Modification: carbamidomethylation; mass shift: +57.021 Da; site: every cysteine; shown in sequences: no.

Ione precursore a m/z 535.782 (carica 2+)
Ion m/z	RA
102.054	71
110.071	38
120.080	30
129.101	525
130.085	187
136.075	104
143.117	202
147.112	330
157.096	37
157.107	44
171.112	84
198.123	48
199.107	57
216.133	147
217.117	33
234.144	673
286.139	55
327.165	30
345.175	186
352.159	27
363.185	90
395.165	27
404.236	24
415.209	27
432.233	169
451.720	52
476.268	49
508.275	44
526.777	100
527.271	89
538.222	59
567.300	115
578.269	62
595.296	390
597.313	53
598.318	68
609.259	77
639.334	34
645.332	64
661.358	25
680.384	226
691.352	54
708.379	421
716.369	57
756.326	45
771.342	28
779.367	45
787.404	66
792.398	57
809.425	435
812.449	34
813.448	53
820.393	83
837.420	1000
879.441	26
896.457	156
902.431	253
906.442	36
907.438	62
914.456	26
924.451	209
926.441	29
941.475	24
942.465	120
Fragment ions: 147.11: y1+, 234.14: y2+, 363.19: y3+, 476.27: y4+, 639.33: y5+, 914.46: y7+, 432.23: b3+, 595.30: b4+, 708.38: b5+, 837.42: b6+, 924.45: b7+, 129.10: y1-H2O+, 130.09: y1-NH3+, 216.13: y2-H2O+, 217.12: y2-NH3+, 345.18: y3-H2O+, 415.21: b3-NH3+, 578.27: b4-NH3+, 691.35: b5-NH3+, 820.39: b6-NH3+, 906.44: b7-H2O+, 404.24: a3+, 567.30: a4+, 680.38: a5+, 809.43: a6+, 896.46: a7+, 526.78: precursor-H2O++, 527.27: precursor-NH3++, 102.05: Imm-E, 120.08: Imm-F, 136.08: Imm-Y
Call: RFQYLESK (99%)
PTMs: none
Molecular formula: C49H75N13O14
Monoisotopic mass: 1069.5556 Da
Cleavages seen: 6 of 7
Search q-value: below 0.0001
Observed mass: 1069.549 Da
Stretches of unproven order: F2-Q3

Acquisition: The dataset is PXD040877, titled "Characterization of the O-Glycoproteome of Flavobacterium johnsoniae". Taxonomy: Flavobacterium johnsoniae UW101. Sample details: strain: UW101; material: soluble fraction; extract: SDS-PAGE gel bands, trypsin digest. Enzymatic digestion was performed using trypsin. The mass spectrometer used for acquisition was Orbitrap Fusion Lumos.